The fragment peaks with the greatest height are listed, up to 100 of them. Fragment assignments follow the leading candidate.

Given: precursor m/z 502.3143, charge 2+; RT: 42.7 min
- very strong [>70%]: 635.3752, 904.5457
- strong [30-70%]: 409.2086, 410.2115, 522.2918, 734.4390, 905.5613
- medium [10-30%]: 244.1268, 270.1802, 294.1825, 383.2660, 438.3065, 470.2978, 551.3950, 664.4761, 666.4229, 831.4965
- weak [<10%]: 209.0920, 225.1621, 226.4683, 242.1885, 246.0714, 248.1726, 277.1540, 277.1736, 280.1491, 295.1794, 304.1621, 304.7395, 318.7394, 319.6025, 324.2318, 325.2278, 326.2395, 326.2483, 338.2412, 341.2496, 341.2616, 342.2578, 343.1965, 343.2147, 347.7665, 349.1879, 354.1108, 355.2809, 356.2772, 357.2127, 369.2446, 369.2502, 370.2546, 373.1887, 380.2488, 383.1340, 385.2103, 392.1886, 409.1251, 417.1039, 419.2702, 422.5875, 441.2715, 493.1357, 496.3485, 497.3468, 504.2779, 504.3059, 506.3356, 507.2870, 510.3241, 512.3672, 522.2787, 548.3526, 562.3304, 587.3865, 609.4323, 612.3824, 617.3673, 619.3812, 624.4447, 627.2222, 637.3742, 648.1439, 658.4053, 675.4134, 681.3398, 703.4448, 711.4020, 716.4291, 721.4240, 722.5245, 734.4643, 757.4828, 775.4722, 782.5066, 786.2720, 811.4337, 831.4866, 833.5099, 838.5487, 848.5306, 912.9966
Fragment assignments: y2 at 294.1825, y3 at 409.2086, y4 at 522.2918, y5 at 635.3752, y6 at 734.4390, y8 at 904.5457, b3 at 270.1802, b4 at 369.2502, b8 at 838.5487, y2-17 at 277.1540, y3-17 at 392.1886, y4-18 at 504.2779, y5-18 at 617.3673, y6-18 at 716.4291, a3 at 242.1885, internal LDK at 357.2127, internal GLVL at 383.2660, internal VLLD at 441.2715, internal LLDK at 470.2978
Top candidate: VGLVLLDKF
Confidence in the match: 0.99
Mods: none; Chemical formula: C49H82N10O12; Theoretical neutral mass: 1002.6114 Da; Mass error: +2.7 ppm; Intensity explained: 44%; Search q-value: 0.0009; Source protein: Solute carrier family 2, facilitated glucose transporter member 2 (Slc2a2, P14246); Position in protein: 384-392

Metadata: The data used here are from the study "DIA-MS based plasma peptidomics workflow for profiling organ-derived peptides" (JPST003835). Biological source: Mus musculus. Conditions of this sample: material: plasma; extract: endogenous peptide extract. Measurement was carried out with no protease digestion. Mass spectrometer: timsTOF HT.